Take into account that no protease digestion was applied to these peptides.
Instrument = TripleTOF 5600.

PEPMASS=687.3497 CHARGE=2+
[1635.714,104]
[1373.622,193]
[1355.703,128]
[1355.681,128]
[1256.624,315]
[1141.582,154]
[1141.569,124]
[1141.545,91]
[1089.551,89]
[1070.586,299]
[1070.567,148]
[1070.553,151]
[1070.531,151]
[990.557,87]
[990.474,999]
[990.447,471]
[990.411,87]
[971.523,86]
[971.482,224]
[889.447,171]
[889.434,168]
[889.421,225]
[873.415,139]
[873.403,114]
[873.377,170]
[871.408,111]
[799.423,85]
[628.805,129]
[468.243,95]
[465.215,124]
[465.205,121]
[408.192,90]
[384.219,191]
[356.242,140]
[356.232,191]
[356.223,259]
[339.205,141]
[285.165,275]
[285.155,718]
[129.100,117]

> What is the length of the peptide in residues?
The peptide is 14 residues long.

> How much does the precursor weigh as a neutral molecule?
1372.685 Da, calculated as (m/z − 1.00728) × 2.

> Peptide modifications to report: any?
The answer is no.

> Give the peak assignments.
889.421: y9 | 990.474: y10 | 1089.551: y11 | 285.155: b3 | 384.219: b4 | 799.423: b8 | 971.482: b10 | 1070.553: b11 | 1141.582: b12 | 1256.624: b13 | 628.805: b13++ | 871.408: y9-H2O | 468.243: b5-NH3 | 356.232: a4

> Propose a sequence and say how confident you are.
LGNVTADKDGVADV - 99%

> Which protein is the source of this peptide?
Superoxide dismutase [Cu-Zn] (SOD1, P00441), residues 85 to 98.